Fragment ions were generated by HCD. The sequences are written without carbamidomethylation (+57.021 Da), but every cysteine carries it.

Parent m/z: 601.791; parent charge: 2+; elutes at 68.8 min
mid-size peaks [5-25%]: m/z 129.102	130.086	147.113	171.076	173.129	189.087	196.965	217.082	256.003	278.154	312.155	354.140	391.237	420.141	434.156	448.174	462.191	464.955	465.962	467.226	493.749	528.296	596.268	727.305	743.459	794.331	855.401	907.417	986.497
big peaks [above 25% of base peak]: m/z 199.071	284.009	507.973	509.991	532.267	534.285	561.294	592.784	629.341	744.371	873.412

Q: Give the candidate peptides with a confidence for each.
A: ESLEDTHIMK
Assignment confidence: 99%

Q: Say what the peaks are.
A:
- 147.113: y1 +K
- 278.154: y2 +M
- 391.237: y3 +I
- 528.296: y4 +H
- 629.341: y5 +T
- 744.371: y6 +D
- 873.412: y7 +E
- 986.497: y8 +L
- 493.749: y8^2
- 217.082: b2 +ES
- 129.102: y1-H2O
- 130.086: y1-NH3
- 855.401: y7-H2O
- 199.071: b2-H2O
- 312.155: b3-H2O
- 794.331: b7-H2O
- 907.417: b8-H2O
- 189.087: a2
- 592.784: prec-H2O^2
- 354.140: int. DTH
- 467.226: int. DTHI

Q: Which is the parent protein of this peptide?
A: Tribbles homolog 1 (TRIB1, Q96RU8), residues 224 to 233.

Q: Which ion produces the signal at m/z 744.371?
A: The peak at m/z 744.371 comes from y6, that is, the last 6 residues (DTHIMK), charge 1+.

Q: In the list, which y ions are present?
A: y1, y2, y3, y4, y5, y6, y7 and y8.